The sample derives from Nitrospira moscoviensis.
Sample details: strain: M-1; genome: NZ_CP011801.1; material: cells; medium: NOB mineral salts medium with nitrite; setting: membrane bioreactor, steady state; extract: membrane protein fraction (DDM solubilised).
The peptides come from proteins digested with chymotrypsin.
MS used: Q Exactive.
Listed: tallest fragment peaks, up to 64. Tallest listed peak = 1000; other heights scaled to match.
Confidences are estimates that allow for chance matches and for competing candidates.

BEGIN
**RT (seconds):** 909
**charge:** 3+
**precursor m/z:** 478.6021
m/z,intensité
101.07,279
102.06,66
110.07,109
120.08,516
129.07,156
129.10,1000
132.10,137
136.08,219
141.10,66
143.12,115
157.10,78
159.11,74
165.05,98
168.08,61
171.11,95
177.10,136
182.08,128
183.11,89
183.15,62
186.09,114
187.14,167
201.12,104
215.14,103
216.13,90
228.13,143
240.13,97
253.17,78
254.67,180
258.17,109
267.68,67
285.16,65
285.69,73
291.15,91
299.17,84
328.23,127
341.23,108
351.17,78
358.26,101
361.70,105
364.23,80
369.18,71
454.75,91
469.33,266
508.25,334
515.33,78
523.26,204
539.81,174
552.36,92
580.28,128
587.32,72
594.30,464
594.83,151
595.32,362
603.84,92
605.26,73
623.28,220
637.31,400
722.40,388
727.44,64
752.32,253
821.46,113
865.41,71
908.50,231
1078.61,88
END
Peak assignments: {"182.08": "y1 +Y", "523.26": "y4 +GRQ", "594.30": "y5 +A", "722.40": "y6 +K", "361.70": "y6(2+)", "821.46": "y7 +V", "908.50": "y8 +S", "454.75": "y8(2+)", "1078.61": "y10 +GL", "539.81": "y10(2+)", "603.84": "y11(2+) +Q", "129.07": "b2 +AG", "228.13": "b3 +V", "594.83": "y11-H2O(2+)", "595.32": "b7-H2O", "101.07": "a2", "285.16": "internal-GVQ", "299.17": "internal-QGL", "136.08": "Y immonium"}
Match: AGVQGLSVKAGRQY
Posterior probability: 99%
Other candidates: n/a
Modifications: none
Chemical formula: C62H104N20O19
Calculated monoisotopic mass: 1432.7787 Da
Mass error: +4.0 ppm
Backbone bonds with an ion: 9 of 13
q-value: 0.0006
Source protein: Alginate export domain-containing protein (NITMOv2_4425, A0A0K2GIM6)
Residues: 208-221
Taxon: Nitrospira moscoviensis
Residues the ladder does not order: A1-G2, G5-L6, G11-Q13